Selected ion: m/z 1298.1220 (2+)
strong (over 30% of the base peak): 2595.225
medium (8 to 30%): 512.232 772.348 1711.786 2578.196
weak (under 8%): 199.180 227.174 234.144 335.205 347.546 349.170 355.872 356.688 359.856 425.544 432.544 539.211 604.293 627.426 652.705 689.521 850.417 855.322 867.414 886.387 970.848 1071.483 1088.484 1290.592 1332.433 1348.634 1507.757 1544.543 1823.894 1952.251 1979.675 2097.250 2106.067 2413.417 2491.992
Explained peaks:
  199.18 a2
  227.17 b2
  234.14 y2
  349.17 y3
  512.23 y4
  539.21 int(PYYD)
  772.35 y6
  867.41 b8-NH3
  886.39 y7
  1088.48 y9
  1348.63 y11
  1507.76 b13
  1711.79 y14
  1823.89 b16
  2595.23 parent
Match: IIIDSNNNPEHFLTTNPYYDSK
Certainty: 0.90
Modified residues: none; Formula: C116H171N29O39; Share of listed intensity explained: 80%; Backbone bonds with an ion: 9 of 21; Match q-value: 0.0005; Neutral mass: 2594.229 Da; Order not shown by the fragments: I3-N8, P9-H11, F12-L13, P17-Y18, S21-K22

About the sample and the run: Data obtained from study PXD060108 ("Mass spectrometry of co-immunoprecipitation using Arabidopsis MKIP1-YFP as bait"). The sample originates from Arabidopsis thaliana. Soluble leaf proteins immunoprecipitated with anti-YFP µMACS beads; TCA precipitation, microwave trypsin digestion, optional Phoenix cleanup; nanoAcquity C18 90-min gradient, Q Exactive DDA top12 HCD; MaxQuant. Experimental condition: strain: Col-0; extract: anti-YFP co-immunoprecipitate. Digest: trypsin. Spectrometer: Q Exactive. Multiply charged fragments may be listed at their singly charged m/z, since the data were charge-deconvoluted.